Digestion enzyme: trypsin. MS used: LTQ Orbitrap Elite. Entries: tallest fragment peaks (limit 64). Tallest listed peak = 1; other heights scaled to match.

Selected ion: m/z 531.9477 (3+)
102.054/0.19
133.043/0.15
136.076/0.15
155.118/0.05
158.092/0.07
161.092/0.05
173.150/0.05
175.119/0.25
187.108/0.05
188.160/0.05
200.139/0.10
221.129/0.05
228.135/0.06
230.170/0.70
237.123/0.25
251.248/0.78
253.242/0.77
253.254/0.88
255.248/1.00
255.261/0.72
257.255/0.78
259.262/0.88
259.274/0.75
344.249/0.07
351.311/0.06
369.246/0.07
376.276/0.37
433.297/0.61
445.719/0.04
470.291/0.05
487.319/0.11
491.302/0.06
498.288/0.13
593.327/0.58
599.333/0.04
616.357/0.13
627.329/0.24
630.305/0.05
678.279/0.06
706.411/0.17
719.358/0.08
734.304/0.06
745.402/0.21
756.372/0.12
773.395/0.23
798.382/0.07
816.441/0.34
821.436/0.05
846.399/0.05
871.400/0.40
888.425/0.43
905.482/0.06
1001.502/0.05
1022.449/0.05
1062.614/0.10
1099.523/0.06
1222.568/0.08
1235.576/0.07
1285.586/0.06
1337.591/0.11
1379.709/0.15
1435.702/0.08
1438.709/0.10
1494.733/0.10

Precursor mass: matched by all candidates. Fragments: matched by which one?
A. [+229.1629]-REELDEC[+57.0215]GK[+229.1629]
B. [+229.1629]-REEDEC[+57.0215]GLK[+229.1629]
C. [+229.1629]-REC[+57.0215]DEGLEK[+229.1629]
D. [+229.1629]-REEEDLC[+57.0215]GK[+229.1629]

Answer: D

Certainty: 99%
Fragment matches: 376.276 [y1]; 433.297 [y2]; 593.327 [y3]; 706.411 [y4]; 821.436 [y5]; 773.395 [b4]; 888.425 [b5]; 1001.502 [b6]; 498.288 [b2-NH3]; 627.329 [b3-NH3]; 756.372 [b4-NH3]; 871.400 [b5-NH3]; 487.319 [a2]; 616.357 [a3]; 745.402 [a4]; 102.054 [imm E]; 133.043 [imm C(cam)]; 230.170 [cleaved tag]